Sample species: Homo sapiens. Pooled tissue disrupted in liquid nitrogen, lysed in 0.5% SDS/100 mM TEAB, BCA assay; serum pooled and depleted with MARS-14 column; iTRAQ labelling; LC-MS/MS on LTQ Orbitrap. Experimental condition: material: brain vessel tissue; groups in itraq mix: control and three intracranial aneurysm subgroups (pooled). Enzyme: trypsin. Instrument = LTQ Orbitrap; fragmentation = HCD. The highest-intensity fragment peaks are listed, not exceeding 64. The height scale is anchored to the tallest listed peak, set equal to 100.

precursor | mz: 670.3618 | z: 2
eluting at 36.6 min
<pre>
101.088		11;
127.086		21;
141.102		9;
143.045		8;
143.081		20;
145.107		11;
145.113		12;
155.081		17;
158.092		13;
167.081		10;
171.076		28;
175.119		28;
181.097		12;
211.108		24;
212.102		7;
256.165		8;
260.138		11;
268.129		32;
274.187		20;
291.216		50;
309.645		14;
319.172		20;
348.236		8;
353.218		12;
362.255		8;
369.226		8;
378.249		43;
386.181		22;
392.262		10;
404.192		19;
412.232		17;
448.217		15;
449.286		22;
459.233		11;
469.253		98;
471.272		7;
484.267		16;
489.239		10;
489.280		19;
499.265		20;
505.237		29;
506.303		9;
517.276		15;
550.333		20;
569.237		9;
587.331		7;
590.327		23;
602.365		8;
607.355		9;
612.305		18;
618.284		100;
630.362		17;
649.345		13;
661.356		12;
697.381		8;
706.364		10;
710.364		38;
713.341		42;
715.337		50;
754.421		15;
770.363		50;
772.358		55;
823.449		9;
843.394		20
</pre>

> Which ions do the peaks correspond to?
y(1) +K[iTRAQ4plex] at 291.216, y(2) +S at 378.249, y(3) +A at 449.286, y(4) +T at 550.333, y(5) +C[Carbamidomethyl] at 710.364, y(6) +I at 823.449, y(6)++ at 412.232, b(1) +[iTRAQ4plex]-N[Deamidated] at 260.138, b(3) +GS at 404.192, b(4) +L at 517.276, b(5) +I at 630.362, y(1)-NH3 at 274.187, b(3)-H2O at 386.181, b(4)-H2O at 499.265, a(4) at 489.280, a(5) at 602.365, precursor-H2O++ at 661.356

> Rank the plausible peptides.
[iTRAQ4plex]-N[Deamidated]GSLIC[Carbamidomethyl]TASK[iTRAQ4plex] 0.99

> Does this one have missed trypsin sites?
Count: 0.

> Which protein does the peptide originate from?
Coronin-1C (CORO1C, Q9ULV4), residues 185 to 194.

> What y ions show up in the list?
y1, y2, y3, y4, y5 and y6.